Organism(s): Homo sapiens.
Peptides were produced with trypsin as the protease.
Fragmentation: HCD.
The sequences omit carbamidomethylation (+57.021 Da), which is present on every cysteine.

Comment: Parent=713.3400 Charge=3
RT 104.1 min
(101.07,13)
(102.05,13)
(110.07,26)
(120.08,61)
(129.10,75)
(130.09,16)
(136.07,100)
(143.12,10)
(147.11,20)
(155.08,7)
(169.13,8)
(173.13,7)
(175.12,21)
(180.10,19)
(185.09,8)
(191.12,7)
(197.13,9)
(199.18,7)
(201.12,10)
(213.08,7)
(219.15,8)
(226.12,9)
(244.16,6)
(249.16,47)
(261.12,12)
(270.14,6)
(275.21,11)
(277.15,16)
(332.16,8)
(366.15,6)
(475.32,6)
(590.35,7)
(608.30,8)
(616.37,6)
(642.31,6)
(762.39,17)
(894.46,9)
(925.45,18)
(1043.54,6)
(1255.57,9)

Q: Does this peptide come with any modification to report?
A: Yes; oxidation on M4.

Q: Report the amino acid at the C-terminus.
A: K, that is, lysine.

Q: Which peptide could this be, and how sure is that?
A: YILM(ox)AFQNSEYGDDSIKK (high, 99%)

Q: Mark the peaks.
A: 136.07 Imm-Y | 129.10 y1-H2O | 120.08 Imm-F | 249.16 a2 | 147.11 y1 | 925.45 y8 | 762.39 y7 | 277.15 b2 | 130.09 y1-NH3 | 102.05 Imm-E | 101.07 Imm-Q | 261.12 internal LM(ox) | 275.21 y2 | 201.12 internal SI | 1255.57 y11 | 332.16 internal LM(ox)A | 608.30 b5 | 173.13 internal SI-CO | 590.35 y5 | 475.32 y4 | 366.15 internal M(ox)AF

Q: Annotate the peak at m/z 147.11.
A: Peak at m/z 147.11, assigned y1: the last residue (K), charge 1+.